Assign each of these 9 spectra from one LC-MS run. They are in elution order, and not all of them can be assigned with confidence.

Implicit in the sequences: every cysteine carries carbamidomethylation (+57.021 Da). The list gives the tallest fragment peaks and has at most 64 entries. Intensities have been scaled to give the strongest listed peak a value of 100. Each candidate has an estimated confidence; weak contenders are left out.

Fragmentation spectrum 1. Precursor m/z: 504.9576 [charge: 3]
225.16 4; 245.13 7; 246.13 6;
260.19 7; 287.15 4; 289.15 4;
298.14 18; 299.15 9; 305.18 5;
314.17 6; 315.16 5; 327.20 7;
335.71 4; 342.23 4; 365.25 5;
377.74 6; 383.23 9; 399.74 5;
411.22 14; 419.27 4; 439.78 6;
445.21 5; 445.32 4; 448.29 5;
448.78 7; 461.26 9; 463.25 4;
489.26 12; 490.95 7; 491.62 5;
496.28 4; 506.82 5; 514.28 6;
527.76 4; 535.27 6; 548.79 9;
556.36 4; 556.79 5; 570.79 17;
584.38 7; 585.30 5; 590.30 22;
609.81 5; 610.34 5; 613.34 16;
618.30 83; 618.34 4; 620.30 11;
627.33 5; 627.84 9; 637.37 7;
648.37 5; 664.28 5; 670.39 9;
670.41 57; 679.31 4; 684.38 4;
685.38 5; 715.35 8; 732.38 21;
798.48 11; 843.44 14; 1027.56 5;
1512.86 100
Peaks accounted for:
  260.19 y2 +LK
  670.41 y6
  335.71 y6²⁺
  448.29 y8²⁺ +PK
  489.26 b4
  245.13 b4²⁺
  618.30 b5 +E
  715.35 b6 +P
  843.44 b7 +K
  535.27 b9²⁺ +PE
  570.79 b10²⁺ +A
  627.33 b11²⁺ +L
  327.20 y6-NH3²⁺
  287.15 b2-NH3
  618.34 b11-H2O²⁺
  461.26 a4
  590.30 a5
  1512.86 prec
  298.14 int(PEA)
  411.22 int(PEAL)
Likeliest peptide: FRGQEPKPEALLK (99%)
Modifications: none | Chemical formula: C69H113N19O19 | Mass error: +3.3 ppm | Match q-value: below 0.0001

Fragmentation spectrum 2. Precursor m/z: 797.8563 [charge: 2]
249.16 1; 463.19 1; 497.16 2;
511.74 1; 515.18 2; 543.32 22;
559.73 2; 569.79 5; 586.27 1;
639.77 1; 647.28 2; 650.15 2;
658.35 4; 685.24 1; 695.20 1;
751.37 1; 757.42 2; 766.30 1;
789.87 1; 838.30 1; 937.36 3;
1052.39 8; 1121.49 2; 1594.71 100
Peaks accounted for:
  543.32 y5
  658.35 y6 +D
  757.42 y7 +V
  515.18 b6
  838.30 b9 +ADH
  937.36 b10 +V
  1052.39 b11 +D
  497.16 b6-H2O
  1594.71 prec
Likeliest peptide: [Gln->pyro-Glu]-QSGSDGADHVDPASLR (90%)
Modifications: cyclisation to pyroglutamate on the N-terminus | Chemical formula: C64H99N21O27 | Mass error: -2.4 ppm | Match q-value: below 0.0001 | Source protein: Iron complex outermembrane recepter protein (SAMN05444388_105210, A0A1M5P2F0)

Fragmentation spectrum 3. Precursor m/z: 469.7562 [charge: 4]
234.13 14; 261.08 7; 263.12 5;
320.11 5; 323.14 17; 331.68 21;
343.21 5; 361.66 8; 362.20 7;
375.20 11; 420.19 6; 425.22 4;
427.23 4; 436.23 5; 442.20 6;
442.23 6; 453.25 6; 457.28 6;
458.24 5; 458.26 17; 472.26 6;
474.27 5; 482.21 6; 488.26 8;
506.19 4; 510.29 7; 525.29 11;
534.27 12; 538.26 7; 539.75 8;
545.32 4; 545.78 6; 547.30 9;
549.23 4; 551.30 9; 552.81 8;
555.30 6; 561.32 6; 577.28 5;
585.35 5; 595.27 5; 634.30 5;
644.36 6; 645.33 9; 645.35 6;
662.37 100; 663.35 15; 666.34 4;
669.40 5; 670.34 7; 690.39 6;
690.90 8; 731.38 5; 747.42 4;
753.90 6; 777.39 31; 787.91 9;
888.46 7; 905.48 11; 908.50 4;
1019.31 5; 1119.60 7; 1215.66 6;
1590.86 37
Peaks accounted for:
  662.37 y5
  331.68 y5²⁺
  777.39 y6 +D
  905.48 y7 +K
  453.25 y7²⁺
  1119.60 y9 +TI
  690.39 y11²⁺ +FI
  747.42 y12²⁺ +N
  1590.86 y13 +P
  547.30 y4-H2O
  644.36 y5-H2O
  645.33 y5-NH3
  888.46 y7-NH3
  551.30 y9-H2O²⁺
  1215.66 y10-NH3
  375.20 int(NFI)
  458.26 int(TIKD)
  472.26 int(PNFI)
Likeliest peptide: GVEPNFITIKDPDRFK (90%)
Modifications: none | Chemical formula: C86H134N22O25 | Mass error: +3.5 ppm | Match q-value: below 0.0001 | Source protein: Twin-arginine translocation pathway signal sequence domain protein (Fjoh_0518, A5FML7)

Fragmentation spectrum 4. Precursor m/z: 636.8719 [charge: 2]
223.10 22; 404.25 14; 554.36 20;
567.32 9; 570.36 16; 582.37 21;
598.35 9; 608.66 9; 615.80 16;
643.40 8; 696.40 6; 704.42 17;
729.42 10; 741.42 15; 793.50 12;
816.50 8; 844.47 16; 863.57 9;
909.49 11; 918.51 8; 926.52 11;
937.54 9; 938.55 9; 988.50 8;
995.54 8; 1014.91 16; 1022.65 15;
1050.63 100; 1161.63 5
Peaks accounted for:
  223.10 y2 +FG
  918.51 y9
  793.50 b8
  937.54 b10 +SG
  1050.63 b11 +L
  938.55 b10 13C
Likeliest peptide: IGIANKPVSGLFG (90%)
Modifications: none | Chemical formula: C59H97N15O16 | Mass error: +4.3 ppm | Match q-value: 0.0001 | Source protein: Twin-arginine translocation pathway signal sequence domain protein (Fjoh_0518, A5FML7)

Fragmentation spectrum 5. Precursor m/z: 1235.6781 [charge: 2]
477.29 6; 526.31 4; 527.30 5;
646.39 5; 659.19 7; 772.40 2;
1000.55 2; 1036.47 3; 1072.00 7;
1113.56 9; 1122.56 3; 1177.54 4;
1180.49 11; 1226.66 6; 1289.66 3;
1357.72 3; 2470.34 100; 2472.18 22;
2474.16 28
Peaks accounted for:
  646.39 y6
  1357.72 y14
  526.31 b5
  1000.55 b9
  1226.66 prec-H2O²⁺
  2470.34 prec
Likeliest peptide: LVANQPYITIAGQTAPGEGITISR (60%)

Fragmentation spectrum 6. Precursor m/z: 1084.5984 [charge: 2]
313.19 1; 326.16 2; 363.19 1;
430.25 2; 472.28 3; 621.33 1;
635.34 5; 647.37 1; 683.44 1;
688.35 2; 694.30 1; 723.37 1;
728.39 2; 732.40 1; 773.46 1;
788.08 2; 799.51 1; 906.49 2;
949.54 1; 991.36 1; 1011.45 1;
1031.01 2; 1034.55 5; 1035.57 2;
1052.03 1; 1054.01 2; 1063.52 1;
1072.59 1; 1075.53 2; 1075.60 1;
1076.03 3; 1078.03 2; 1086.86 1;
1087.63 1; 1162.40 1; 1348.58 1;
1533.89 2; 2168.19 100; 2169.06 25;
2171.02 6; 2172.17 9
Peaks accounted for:
  1034.55 y10
  472.28 b4
  635.34 b5 +Y
  1035.57 b9
  313.19 y3-H2O
  1075.60 prec-H2O²⁺
  2168.19 prec
Likeliest peptide: ETIKYSILSVPVASTFTPSK (60%)

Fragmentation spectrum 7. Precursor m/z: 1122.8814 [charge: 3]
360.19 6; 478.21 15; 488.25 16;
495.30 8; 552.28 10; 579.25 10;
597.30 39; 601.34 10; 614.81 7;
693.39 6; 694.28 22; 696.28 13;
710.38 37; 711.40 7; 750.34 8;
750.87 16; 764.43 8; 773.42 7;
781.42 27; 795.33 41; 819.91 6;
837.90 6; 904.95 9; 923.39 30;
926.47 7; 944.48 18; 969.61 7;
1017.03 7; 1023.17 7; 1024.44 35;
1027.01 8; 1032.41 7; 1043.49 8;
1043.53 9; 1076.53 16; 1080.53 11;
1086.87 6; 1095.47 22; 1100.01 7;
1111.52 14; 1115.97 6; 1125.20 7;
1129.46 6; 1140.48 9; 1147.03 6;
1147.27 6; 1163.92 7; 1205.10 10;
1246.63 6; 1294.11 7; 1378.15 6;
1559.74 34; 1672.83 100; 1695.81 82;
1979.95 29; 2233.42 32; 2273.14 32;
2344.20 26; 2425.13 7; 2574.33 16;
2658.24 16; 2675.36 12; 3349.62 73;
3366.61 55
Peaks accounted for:
  597.30 b6
  710.38 b7 +L
  781.42 b8 +A
  944.48 b9 +Y
  1246.63 b12 +NST
  1559.74 b16
  1672.83 b17 +I
  2273.14 b22
  2344.20 b23 +A
  926.47 b9-H2O
  360.19 int(PVY)
  488.25 int(PVYQ)
  601.34 int(PVYQL)
Likeliest peptide: ATNPNVLAYNSTAAGNIPVYQLATQTDTNGMR (90%)
Modifications: none | Chemical formula: C143H228N42O50S | Mass error: -2.6 ppm | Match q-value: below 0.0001 | Source protein: TonB-dependent transporter Oar-like beta-barrel domain-containing protein (Fjoh_3841, A5FD66)

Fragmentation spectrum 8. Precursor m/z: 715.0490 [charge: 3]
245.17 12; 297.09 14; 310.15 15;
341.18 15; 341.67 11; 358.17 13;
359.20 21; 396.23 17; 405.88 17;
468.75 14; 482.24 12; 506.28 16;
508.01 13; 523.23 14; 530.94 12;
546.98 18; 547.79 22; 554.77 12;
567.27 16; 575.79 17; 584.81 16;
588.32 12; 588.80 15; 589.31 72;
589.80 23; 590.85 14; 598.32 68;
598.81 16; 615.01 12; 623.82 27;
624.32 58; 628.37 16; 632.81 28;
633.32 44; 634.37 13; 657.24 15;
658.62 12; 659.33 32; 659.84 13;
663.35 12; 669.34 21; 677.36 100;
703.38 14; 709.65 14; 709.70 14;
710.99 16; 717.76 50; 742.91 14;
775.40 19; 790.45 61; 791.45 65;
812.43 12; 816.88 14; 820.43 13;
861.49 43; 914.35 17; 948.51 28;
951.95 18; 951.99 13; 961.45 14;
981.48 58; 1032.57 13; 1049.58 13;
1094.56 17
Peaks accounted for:
  677.36 y6
  790.45 y7 +L
  861.49 y8 +A
  948.51 y9 +S
  1049.58 y10 +T
  310.15 b3 +TAH
  981.48 b10
  1094.56 b11 +L
  547.79 b11²⁺
  598.32 b12²⁺ +T
  341.18 y3-NH3
  482.24 b10-H2O²⁺
  589.31 b12-H2O²⁺
  632.81 b13-H2O²⁺
  775.40 b16-H2O²⁺
Likeliest peptide: TAHPM[Oxidation]GVLSALTSALTAFNPK (90%)
Modifications: oxidation on M5 | Chemical formula: C95H155N25O29S | Mass error: +5.1 ppm | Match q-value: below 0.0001

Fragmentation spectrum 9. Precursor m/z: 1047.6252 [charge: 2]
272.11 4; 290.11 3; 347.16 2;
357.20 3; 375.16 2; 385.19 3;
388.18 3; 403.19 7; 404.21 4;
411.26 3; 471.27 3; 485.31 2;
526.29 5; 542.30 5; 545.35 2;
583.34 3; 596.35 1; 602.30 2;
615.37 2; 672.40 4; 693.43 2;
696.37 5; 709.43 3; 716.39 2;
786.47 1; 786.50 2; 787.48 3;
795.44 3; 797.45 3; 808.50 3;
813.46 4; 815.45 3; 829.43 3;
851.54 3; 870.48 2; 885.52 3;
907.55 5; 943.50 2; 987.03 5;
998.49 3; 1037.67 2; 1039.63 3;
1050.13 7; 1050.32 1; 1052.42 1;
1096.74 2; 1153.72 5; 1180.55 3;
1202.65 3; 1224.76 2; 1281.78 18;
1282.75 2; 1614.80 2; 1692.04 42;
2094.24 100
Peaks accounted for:
  615.37 y7
  672.40 y8 +G
  1153.72 y13
  1224.76 y14 +A
  1281.78 y15 +G
  1692.04 y19
  290.11 b3 +MGT
  403.19 b4 +I
  813.46 b8
  870.48 b9 +G
  272.11 b3-H2O
  385.19 b4-H2O
  696.37 b7-H2O
  795.44 b8-H2O
  2094.24 prec
  411.26 int(PTLV)
Likeliest peptide: MGTIPTLVGAGLVVIGAGLGLGK (90%)
Modifications: none | Chemical formula: C95H168N24O26S | Mass error: +3.6 ppm | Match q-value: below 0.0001 | Source protein: ATP synthase subunit c (atpE, A0A1B2TZ51)

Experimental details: Sample: Flavobacterium johnsoniae. Recorded for this sample: medium: CYE medium. Enzyme used for proteolysis: trypsin. The instrument was timsTOF Pro.